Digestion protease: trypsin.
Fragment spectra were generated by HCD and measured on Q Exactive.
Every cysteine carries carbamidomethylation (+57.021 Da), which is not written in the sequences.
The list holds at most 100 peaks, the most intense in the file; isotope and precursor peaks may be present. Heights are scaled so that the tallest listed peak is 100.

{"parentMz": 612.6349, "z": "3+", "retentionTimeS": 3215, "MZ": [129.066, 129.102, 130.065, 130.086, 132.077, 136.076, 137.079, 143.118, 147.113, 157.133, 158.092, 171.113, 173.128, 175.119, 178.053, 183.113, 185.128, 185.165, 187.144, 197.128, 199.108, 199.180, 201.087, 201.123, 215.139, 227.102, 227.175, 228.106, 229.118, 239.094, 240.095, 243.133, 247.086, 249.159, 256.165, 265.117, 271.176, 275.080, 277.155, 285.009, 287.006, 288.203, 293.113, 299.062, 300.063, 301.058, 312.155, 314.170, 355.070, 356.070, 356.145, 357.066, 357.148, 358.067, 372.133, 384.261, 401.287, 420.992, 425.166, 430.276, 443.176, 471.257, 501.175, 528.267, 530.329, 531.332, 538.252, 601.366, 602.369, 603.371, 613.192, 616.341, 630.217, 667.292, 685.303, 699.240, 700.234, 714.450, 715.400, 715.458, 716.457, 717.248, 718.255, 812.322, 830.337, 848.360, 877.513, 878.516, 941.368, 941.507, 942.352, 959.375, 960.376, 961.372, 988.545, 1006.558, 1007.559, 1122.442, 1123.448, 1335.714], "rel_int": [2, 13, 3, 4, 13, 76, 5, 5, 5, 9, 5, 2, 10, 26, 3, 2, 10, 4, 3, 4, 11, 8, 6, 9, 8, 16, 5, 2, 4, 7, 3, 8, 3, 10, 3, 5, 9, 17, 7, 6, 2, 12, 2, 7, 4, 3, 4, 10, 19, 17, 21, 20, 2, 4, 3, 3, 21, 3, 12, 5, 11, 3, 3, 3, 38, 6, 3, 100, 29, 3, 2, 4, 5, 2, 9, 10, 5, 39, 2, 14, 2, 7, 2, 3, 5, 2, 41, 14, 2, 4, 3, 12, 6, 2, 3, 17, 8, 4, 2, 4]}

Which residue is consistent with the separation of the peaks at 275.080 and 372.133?
Taking the difference yields 97.053, in agreement with proline (P), residue mass 97.053.

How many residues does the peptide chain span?
Peptide length = 15 residues.

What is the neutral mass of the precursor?
The expression (m/z − 1.00728) × 3 evaluates to 1834.883 Da.

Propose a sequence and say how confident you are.
NCPEESLEYLAEIIR, near certain

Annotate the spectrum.
m/z 136.076: imm(Y)
m/z 137.079: imm(Y) iso1
m/z 157.133: int. LA-CO
m/z 158.092: y1-NH3
m/z 173.128: int. SL-CO
m/z 175.119: y1
m/z 183.113: int. SL-H2O
m/z 185.128: int. LA
m/z 199.108: int. PE-CO
m/z 199.180: int. II-CO
m/z 201.087: int. AE
m/z 201.123: int. SL
m/z 215.139: int. LE-CO
m/z 227.102: int. PE
m/z 227.175: int. II
m/z 228.106: int. PE iso1
m/z 243.133: int. LE
m/z 247.086: a2
m/z 249.159: int. YL-CO
m/z 265.117: int. EY-CO
m/z 271.176: y2-NH3
m/z 275.080: b2
m/z 277.155: int. YL
m/z 288.203: y2
m/z 293.113: int. EY
m/z 314.170: int. LAE
m/z 356.145: int. PEE
m/z 357.148: int. PEE iso1
m/z 372.133: b3
m/z 384.261: y3-NH3
m/z 401.287: y3
m/z 443.176: int. PEES
m/z 501.175: b4
m/z 530.329: y4
m/z 531.332: y4 iso1
m/z 601.366: y5
m/z 602.369: y5 iso1
m/z 603.371: y5 iso2
m/z 630.217: b5
m/z 685.303: int. PEESLE
m/z 699.240: b6-H2O
m/z 714.450: y6
m/z 715.458: y6 iso1
m/z 716.457: y6 iso2
m/z 717.248: b6
m/z 718.255: b6 iso1
m/z 812.322: b7-H2O
m/z 830.337: b7
m/z 877.513: y7
m/z 878.516: y7 iso1
m/z 941.368: b8-H2O
m/z 942.352: b8-NH3
m/z 959.375: b8
m/z 960.376: b8 iso1
m/z 961.372: b8 iso2
m/z 988.545: y8-H2O
m/z 1006.558: y8
m/z 1007.559: y8 iso1
m/z 1122.442: b9
m/z 1123.448: b9 iso1
m/z 1335.714: y11